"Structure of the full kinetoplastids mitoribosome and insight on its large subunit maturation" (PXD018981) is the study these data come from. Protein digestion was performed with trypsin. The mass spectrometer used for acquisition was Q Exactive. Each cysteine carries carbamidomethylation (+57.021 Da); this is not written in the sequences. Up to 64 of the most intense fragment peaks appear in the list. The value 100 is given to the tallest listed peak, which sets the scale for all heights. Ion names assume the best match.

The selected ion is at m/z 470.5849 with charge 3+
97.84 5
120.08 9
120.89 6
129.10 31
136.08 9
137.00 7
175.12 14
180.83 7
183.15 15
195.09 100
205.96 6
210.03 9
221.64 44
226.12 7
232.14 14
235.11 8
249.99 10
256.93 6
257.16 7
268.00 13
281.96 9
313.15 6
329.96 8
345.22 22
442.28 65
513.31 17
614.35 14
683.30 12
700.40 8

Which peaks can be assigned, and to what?
ion	m/z
immonium F	120.08
immonium Y	136.08
y1	175.12
y4(2+)	221.64
y2	232.14
a2	235.11
y5(2+)	257.16
y3	345.22
y4	442.28
y5	513.31
y6	614.35
b5	683.30

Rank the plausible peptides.
DFKYELTAPIGR (0.99)

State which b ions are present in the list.
b5.

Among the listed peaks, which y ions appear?
y1, y2, y3, y4, y5 and y6.